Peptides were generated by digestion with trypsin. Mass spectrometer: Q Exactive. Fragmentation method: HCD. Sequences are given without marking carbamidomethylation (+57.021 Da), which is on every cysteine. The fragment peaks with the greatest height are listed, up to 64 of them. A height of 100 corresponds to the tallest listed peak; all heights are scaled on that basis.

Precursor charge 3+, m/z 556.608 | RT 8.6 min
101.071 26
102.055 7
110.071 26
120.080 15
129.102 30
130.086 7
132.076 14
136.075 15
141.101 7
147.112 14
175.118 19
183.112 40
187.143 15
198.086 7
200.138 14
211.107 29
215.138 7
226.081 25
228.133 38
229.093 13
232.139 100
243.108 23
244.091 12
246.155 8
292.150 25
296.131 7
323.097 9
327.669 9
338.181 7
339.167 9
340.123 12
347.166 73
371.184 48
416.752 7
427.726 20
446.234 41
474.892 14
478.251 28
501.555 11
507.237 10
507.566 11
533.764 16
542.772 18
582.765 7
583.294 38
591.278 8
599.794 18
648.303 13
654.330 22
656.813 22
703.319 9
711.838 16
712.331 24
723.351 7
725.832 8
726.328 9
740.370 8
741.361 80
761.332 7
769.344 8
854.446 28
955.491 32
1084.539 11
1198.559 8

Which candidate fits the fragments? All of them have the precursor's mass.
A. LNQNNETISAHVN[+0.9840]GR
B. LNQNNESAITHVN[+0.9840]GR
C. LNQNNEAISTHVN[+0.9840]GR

A fits best. Compare the matched b and y ions: 19 for A, 14 for B and 14 for C.

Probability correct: 99%
Peaks accounted for:
imm(Q) 101.071
imm(E) 102.055
imm(H) 110.071
y1 175.118
int. TI-CO 187.143
a2 200.138
b2-NH3 211.107
int. TI 215.138
int. NE-H2O 226.081
b2 228.133
int. NN 229.093
y2 232.139
int. NQ 243.108
int. NE 244.091
y5(2+) 292.150
y6(2+) 327.669
b3-H2O 338.181
b3-NH3 339.167
y3 347.166
y7(2+) 371.184
y8(2+) 427.726
y4 446.234
y9(2+) 478.251
y10-H2O(2+) 533.764
y10(2+) 542.772
y5 583.294
y11-NH3(2+) 591.278
y11(2+) 599.794
y12-NH3(2+) 648.303
y6 654.330
y12(2+) 656.813
y13-H2O(2+) 711.838
y13-NH3(2+) 712.331
y7-H2O 723.351
y7 741.361
y14-NH3(2+) 769.344
y8 854.446
y9 955.491
y10 1084.539